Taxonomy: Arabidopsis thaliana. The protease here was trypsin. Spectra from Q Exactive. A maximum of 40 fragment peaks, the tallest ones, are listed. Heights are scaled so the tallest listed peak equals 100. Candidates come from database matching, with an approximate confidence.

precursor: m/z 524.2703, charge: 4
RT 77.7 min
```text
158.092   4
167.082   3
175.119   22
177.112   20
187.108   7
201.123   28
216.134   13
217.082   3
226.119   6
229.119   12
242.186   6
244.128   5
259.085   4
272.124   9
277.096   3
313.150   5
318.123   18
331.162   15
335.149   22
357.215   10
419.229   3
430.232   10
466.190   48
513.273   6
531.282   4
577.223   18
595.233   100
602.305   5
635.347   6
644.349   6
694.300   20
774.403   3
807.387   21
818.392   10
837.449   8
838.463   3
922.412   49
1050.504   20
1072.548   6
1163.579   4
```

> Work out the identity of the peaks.
595.23 is y4, 922.41 is y7, 466.19 is y3, 201.12 is internal VT, 175.12 is y1, 335.15 is y2, 807.39 is y6, 694.30 is y5, 1050.50 is y8, 318.12 is y2-17, 577.22 is y4-18, 331.16 is b3, 216.13 is b2, 229.12 is internal DI, 430.23 is b4, 818.39 is b8, 357.22 is internal LKD, 242.19 is internal LK, 635.35 is b12-18^2, 644.35 is b12^2, 513.27 is b5-18, 313.15 is b3-18, 244.13 is internal KD, 602.31 is b6, 1163.58 is y9, 531.28 is b5, 158.09 is y1-17, 217.08 is internal TD

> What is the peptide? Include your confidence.
1. SKDVTATDILKDLVEMC[Carbamidomethyl]R | 99%